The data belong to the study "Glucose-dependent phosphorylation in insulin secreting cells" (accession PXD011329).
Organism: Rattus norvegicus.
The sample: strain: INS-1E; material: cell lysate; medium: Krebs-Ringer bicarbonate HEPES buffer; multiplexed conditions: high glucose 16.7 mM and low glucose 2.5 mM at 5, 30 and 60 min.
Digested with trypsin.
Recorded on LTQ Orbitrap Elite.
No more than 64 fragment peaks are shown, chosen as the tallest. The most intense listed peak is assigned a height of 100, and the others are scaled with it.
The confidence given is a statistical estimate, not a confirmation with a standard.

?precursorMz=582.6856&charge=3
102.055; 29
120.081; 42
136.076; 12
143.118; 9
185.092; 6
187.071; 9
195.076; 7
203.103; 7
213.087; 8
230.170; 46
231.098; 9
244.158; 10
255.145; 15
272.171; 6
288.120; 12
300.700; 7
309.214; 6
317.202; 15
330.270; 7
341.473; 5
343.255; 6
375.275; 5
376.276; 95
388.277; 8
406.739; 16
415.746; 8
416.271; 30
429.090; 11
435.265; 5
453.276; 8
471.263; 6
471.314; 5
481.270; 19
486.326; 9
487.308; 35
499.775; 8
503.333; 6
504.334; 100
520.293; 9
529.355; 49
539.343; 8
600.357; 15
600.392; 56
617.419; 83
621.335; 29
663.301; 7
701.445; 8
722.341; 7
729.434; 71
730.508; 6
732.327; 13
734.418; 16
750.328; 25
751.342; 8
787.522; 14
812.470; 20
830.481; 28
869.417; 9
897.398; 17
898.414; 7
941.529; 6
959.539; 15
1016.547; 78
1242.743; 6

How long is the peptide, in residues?
Residues: 12.

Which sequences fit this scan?
(+229.16)-SVLAETEGILQK(+229.16)
Match probability: 99%
Other candidates: -

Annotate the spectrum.
102.055 -> immonium E; 187.071 -> int(EG); 203.103 -> int(ET-CO); 213.087 -> int(ET-H2O); 230.170 -> intact tag; 231.098 -> int(ET); 244.158 -> y2-NH3^2; 288.120 -> int(TEG); 300.700 -> y3-NH3^2; 309.214 -> y3^2; 317.202 -> b1; 376.276 -> y1; 388.277 -> a2; 416.271 -> b2; 486.326 -> y2-H2O; 487.308 -> y2-NH3; 504.334 -> y2; 529.355 -> b3; 600.392 -> b4; 617.419 -> y3; 701.445 -> a5; 729.434 -> b5; 730.508 -> y4; 787.522 -> y5; 812.470 -> b6-H2O; 830.481 -> b6; 1016.547 -> b8

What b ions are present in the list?
b1, b2, b3, b4, b5, b6 and b8.

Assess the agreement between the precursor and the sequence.
m/z calculated: 582.6853. Resulting error: +0.5 ppm.

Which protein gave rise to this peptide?
Kinectin 1 (Ktn1, A0A8I6A4W2), residues 1115 to 1126.